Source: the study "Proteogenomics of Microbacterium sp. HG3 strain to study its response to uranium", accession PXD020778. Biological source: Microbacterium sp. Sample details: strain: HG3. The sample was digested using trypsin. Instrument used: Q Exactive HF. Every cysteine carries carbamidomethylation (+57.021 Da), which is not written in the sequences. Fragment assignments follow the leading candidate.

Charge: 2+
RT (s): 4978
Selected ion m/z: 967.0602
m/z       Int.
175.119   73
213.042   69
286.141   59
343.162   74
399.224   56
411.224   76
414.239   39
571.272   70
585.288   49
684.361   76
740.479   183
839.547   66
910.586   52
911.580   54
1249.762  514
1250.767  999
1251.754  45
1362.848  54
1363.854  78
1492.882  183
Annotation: {"y1": 175.12, "y6": 740.48, "y7": 839.55, "y8": 910.59, "y11": 1249.76, "y12": 1362.85, "b3": 286.14, "b4": 343.16, "b6": 571.27, "b7": 684.36, "int LGVE": 399.22, "int PLEA": 411.22, "y12 M+1": 1363.85}
Ranking: {"GDLGVELPLEAVPIVQKR": "90%"}
Modified residues: none | Cleavages seen: 8 of 17 | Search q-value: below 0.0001 | Residues the ladder does not order: G1-L3, V5-E6, P8-E10, P13-K17